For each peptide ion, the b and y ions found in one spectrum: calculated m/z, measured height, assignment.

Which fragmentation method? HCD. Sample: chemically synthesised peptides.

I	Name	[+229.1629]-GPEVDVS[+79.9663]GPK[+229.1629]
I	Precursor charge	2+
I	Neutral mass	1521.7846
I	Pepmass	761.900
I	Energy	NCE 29
mass/charge	relative abundance	ion
287.192	330	b1
376.276	330	y1
473.328	300	y2
513.287	370	b3
530.350	760	y3
612.355	230	b4
697.348	40	y4
727.382	1000	b5
796.417	60	y5
826.451	150	b6
$$$$

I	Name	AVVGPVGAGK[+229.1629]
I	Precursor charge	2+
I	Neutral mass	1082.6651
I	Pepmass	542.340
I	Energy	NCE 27
mass/charge	relative abundance	ion
171.113	130	b2
270.181	110	b3
327.203	170	b4
376.276	180	y1
379.242	860	y6^2
407.753	960	y7^2
424.255	80	b5
433.297	520	y2
457.287	1000	y8^2
504.334	250	y3
523.324	190	b6
561.356	820	y4
580.345	80	b7
651.382	120	b8
660.424	80	y5
757.477	350	y6
814.498	290	y7
913.567	70	y8
$$$$

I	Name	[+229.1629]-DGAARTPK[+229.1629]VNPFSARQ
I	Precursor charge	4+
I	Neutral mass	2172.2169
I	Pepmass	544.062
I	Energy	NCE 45
mass/charge	relative abundance	ion
147.076	190	y1
303.178	130	y2
345.197	830	b1
350.701	450	b5^2
353.188	100	y6^2
374.215	230	y3
401.224	100	b6^2
402.219	320	b2
419.256	240	b8^3
452.278	250	b9^3
461.247	780	y4
473.256	950	b3
490.293	950	b10^3
522.644	290	b11^3
571.666	150	b12^3
591.342	150	y14^3
600.677	150	b13^3
608.315	470	y5
610.350	300	y15^3
624.356	70	b14^3
638.372	70	y9^2
677.914	100	b9^2
686.899	360	y10^2
700.394	40	b5
705.368	1000	y6
734.935	90	b10^2
737.422	90	y11^2
819.411	310	y7
898.494	80	b7
900.512	40	b13^2
918.479	170	y8
$$$$

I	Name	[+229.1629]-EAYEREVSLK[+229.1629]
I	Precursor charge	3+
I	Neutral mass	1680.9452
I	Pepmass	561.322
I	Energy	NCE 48
mass/charge	relative abundance	ion
359.213	710	b1
376.276	910	y1
430.250	1000	b2
439.732	180	b5^2
480.806	80	y6^2
489.360	310	y2
504.253	70	b6^2
553.788	20	b7^2
576.392	590	y3
593.313	620	b3
597.304	50	b8^2
626.859	30	y8^2
653.846	10	b9^2
662.377	70	y9^2
675.460	170	y4
722.356	330	b4
804.503	100	y5
$$$$

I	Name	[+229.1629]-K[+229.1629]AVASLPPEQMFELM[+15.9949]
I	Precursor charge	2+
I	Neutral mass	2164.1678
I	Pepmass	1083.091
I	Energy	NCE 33
mass/charge	relative abundance	ion
166.053	240	y1
279.137	310	y2
555.248	90	y4
563.373	140	b7^2
587.428	130	b1
658.465	90	b2
676.421	160	b9^2
686.289	20	y5
740.450	620	b10^2
757.534	170	b3
805.971	340	b11^2
814.347	20	y6
828.571	210	b4
879.505	160	b12^2
915.603	490	b5
944.026	270	b13^2
1028.687	1000	b6
1040.443	20	y8
1125.740	40	b7
1137.495	190	y9
1351.835	60	b9
1479.894	40	b10
1610.934	30	b11
$$$$

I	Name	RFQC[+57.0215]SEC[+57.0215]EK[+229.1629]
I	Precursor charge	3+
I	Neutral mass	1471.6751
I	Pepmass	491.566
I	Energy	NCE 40
mass/charge	relative abundance	ion
216.621	90	b3^2
304.177	260	b2
376.276	1000	y1
432.235	340	b3
505.318	540	y2
592.266	140	b4
665.349	340	y3
679.298	110	b5
794.392	60	y4
808.341	170	b6
$$$$

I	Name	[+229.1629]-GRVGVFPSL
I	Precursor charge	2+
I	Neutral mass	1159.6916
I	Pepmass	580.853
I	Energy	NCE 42
mass/charge	relative abundance	ion
132.102	90	y1
219.134	530	y2
287.192	50	b1
300.195	360	b4^2
316.187	1000	y3
349.729	350	b5^2
423.263	440	b6^2
443.293	110	b2
463.255	130	y4
471.790	260	b7^2
515.306	150	b8^2
542.361	20	b3
599.383	130	b4
698.451	230	b5
845.519	160	b6
874.515	20	y8
$$$$

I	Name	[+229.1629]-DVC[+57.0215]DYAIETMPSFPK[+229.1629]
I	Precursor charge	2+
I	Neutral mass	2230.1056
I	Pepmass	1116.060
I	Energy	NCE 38
mass/charge	relative abundance	ion
345.197	350	b1
376.276	160	y1
444.266	120	b2
473.328	1000	y2
604.296	80	b3
620.397	130	y3
707.429	40	y4
719.323	660	b4
804.482	430	y5
882.386	310	b5
935.522	60	y6
953.424	480	b6
1036.570	50	y7
1066.508	200	b7
1165.612	50	y8
1195.550	190	b8
1296.598	120	b9
1349.734	10	y10
1427.638	40	b10
$$$$

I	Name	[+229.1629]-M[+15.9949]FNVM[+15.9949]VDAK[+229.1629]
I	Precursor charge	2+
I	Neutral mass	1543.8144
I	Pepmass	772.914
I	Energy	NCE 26
mass/charge	relative abundance	ion
376.276	160	y1
377.206	180	b1
447.313	1000	y2
524.274	70	b2
562.340	140	y3
638.317	80	b3
661.408	110	y4
737.385	120	b4
808.444	120	y5
884.421	30	b5
907.512	40	y6
983.489	30	b6
1021.555	60	y7
1098.516	250	b7
1168.623	120	y8
$$$$

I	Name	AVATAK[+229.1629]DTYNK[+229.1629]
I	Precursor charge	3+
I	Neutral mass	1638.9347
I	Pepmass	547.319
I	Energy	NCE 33
mass/charge	relative abundance	ion
171.113	400	b2
242.150	120	b3
376.276	550	y1
490.319	720	y2
613.861	310	y6^2
649.379	460	y7^2
653.382	610	y3
699.903	500	y8^2
735.422	1000	y9^2
754.430	190	y4
869.457	190	y5
$$$$

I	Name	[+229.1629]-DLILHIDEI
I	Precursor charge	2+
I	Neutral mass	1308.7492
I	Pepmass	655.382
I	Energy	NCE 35
mass/charge	relative abundance	ion
261.145	10	y2
345.197	50	b1
376.171	10	y3
411.258	650	b5^2
458.281	130	b2
467.800	60	b6^2
525.313	510	b7^2
571.365	400	b3
589.835	170	b8^2
626.314	40	y5
684.449	1000	b4
739.398	10	y6
821.508	110	b5
$$$$